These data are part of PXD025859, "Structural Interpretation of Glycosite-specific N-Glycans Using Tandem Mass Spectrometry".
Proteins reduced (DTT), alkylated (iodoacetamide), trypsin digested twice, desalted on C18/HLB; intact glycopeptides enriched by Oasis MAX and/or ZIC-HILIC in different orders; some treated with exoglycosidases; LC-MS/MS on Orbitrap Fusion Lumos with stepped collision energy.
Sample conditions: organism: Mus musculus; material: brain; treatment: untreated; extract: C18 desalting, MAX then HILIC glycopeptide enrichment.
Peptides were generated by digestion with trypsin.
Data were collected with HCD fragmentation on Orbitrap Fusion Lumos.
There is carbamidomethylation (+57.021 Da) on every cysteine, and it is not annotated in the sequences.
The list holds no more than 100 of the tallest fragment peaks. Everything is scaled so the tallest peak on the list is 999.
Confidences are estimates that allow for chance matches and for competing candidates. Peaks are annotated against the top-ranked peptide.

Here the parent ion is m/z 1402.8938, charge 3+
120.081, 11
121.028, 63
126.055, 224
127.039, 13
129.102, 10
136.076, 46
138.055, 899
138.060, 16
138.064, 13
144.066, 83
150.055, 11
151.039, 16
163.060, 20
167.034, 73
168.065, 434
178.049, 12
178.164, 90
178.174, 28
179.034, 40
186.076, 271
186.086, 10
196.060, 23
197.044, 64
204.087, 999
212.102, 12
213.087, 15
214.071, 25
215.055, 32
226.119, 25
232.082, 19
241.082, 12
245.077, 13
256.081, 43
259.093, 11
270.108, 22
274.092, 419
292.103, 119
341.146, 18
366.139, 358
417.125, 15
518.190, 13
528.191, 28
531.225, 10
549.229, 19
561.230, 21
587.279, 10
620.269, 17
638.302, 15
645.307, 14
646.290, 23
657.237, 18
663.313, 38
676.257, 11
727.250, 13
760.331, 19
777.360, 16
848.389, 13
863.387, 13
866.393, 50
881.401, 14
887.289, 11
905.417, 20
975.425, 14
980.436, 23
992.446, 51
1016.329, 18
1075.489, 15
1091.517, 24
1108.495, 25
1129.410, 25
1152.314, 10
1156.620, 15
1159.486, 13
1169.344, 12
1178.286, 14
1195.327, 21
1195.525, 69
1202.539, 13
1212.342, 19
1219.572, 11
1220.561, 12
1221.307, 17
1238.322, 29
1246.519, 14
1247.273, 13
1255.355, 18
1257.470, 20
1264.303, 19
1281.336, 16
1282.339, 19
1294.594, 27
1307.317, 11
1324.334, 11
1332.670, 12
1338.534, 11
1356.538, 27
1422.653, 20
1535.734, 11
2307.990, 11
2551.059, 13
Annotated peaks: none made
Peptide: no reliable match